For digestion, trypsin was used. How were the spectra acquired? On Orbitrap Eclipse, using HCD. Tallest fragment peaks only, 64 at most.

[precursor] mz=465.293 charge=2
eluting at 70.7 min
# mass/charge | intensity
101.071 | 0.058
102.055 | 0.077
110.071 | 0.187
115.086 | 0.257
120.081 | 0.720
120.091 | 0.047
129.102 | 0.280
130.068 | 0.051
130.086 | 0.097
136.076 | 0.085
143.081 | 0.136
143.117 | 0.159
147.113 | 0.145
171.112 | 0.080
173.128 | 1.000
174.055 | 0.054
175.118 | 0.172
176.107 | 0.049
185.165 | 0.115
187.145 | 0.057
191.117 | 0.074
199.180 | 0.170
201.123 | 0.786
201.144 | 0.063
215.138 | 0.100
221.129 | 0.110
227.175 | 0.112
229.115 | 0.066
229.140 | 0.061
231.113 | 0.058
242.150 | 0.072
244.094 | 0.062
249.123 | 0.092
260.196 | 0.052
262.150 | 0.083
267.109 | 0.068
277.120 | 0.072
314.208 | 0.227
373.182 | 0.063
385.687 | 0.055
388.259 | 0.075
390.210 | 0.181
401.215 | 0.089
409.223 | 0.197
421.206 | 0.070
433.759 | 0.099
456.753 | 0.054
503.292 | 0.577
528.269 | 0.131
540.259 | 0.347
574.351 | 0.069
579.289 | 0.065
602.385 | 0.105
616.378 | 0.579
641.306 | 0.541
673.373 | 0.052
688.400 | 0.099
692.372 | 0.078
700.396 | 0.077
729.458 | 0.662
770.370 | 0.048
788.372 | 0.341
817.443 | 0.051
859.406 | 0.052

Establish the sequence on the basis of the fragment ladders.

Precursor: m/z 465.293; charge: 2+; neutral mass: 928.571 Da.

Stepping through the y ions from the C-terminus, beginning from water plus a proton (19.018):
y1 175.118: +156.100 = R
y2 262.150: +87.032 = S
y3 390.210: +128.060 = Q
y4 503.292: +113.082 = L/I
y5 616.378: +113.086 = L/I
y6 729.458: +113.080 = L/I
Intact peptide (MH+) less the final y ion: 200.12 = a gap that could be L/I + S, or T + V

b ions in order from the N-terminus, measured from a proton (1.007):
b2 201.123: +200.116 = a gap that could be L/I + S, or T + V
b3 314.208: +113.085 = L/I

So far the sequence reads <gap 200.116>LLLQSR, with masses in place of the unread parts. Any L could be I.

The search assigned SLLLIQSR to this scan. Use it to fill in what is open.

SL accounts for the 200.116 gap (calc. 200.116).
Whole peptide: calculated 928.571 Da, measured 928.571.

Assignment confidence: confident
Assignments:
- 101.07: Imm-Q
- 173.13: a2
- 175.12: y1
- 201.12: b2
- 262.15: y2
- 314.21: b3
- 373.18: y3-NH3
- 390.21: y3
- 503.29: y4
- 616.38: y5
- 729.46: y6
Further peaks fit a co-eluting peptide: AAFTMFSR, 2+, precursor 465.73. Ions: b2 143.08, y4 540.26, y5 641.31, y6 788.37, y7 859.41